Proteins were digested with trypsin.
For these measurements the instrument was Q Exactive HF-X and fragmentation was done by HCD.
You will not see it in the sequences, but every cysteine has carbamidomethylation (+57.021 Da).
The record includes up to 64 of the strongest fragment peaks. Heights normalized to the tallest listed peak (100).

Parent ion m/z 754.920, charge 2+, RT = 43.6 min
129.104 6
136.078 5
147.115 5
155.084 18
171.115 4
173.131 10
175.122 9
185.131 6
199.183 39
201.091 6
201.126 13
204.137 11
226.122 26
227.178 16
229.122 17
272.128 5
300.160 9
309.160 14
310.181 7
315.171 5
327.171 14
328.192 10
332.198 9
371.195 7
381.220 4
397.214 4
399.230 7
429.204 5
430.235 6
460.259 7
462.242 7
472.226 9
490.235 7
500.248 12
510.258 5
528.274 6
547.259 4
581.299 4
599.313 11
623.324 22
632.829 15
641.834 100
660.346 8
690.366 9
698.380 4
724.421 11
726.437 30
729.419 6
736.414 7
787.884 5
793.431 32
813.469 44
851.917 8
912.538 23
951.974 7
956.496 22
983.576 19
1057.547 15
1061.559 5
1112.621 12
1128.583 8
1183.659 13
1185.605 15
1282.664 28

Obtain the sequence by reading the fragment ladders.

The precursor appears at m/z 754.920 with charge 2+; its neutral mass is 1507.825 Da.

y series | from C-terminus | start H2O + H+ (19.018):
y1 147.115: +128.097 = K
y2 204.137: +57.022 = G
y3 332.198: +128.061 = Q
y4 460.259: +128.061 = Q
y5 623.324: +163.065 = Y
y6 736.414: +113.090 = L/I
y7 793.431: +57.017 = G
y8 956.496: +163.065 = Y
y9 1057.547: +101.051 = T
y10 1128.583: +71.036 = A
y11 1185.605: +57.022 = G
y12 1282.664: +97.059 = P
End of the y ladder to MH+: 226.17 = tentatively L/I + L/I

These singly charged ions give only part of the sequence: [gap 226.17]PGATYGLYQQGK. Any L could be I.

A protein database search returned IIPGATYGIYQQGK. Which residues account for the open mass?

II weighs 226.168, for the gap of 226.17.
Its calculated mass is 1507.803 Da, and the precursor gives 1507.825.

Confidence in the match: confident, 99%
Matched peaks: y1 = 147.115, y2 = 204.137, y3 = 332.198, y4 = 460.259, y5 = 623.324, y6 = 736.414, y7 = 793.431, y8 = 956.496, y9 = 1057.547, y10 = 1128.583, y11 = 1185.605, y12 = 1282.664, y12++ = 641.834, y13++ = 698.380, b2 = 227.178, y1-H2O = 129.104, y3-NH3 = 315.171, y12-H2O++ = 632.829, a2 = 199.183, int. PG = 155.084, int. GI = 171.115, int. PGA = 226.122, int. PGAT = 327.171, int. GIYQ = 462.242, int. PGATY = 490.235, int. PGATYG = 547.259, Imm-Y = 136.078